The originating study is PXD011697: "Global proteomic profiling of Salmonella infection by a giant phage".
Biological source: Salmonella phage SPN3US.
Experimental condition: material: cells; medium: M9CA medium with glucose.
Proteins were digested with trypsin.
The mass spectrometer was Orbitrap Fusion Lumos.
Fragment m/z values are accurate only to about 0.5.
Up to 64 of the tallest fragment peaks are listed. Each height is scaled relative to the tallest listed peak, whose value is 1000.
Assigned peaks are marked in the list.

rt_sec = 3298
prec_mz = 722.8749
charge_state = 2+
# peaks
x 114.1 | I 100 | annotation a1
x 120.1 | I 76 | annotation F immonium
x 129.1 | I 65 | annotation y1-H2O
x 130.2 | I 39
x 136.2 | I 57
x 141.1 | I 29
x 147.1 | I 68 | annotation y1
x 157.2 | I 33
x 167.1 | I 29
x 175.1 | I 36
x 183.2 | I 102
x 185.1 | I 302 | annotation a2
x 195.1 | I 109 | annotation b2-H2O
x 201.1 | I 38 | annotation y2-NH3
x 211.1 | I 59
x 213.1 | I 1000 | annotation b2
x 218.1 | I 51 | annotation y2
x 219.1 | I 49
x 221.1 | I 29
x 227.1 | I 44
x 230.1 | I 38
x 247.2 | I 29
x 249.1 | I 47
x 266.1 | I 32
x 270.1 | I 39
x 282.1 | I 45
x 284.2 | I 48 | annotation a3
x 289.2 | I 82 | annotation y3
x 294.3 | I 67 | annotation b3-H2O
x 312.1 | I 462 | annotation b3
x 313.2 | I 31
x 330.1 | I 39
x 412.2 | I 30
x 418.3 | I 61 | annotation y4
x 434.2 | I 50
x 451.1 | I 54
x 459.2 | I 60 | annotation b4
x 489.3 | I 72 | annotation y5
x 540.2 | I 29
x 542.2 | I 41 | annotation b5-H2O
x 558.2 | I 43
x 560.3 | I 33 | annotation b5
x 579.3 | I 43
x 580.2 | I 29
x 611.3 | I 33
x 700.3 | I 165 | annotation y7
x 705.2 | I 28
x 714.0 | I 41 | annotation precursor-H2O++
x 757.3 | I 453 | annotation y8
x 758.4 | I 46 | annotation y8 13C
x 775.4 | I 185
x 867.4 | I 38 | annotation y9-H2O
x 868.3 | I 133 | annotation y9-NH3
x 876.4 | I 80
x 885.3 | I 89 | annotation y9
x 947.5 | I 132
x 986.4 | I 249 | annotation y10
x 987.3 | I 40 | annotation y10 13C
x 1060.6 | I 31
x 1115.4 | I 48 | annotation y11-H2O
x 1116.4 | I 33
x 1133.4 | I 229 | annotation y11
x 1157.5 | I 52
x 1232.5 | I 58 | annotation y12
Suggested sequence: [Acetyl]-VAVFTQGPNAEAAK
Posterior probability: 0.85
Alternatives: another sequence or form, probability 0.15
Modified residues: acetylation on the N-terminus | Formula: C64H101N17O21 | Monoisotopic mass: 1443.7358 Da | Error: -0.4 ppm | Intensity explained: 72% | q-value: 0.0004 | Order not fixed by the main ion series: V1-A2, P8-N9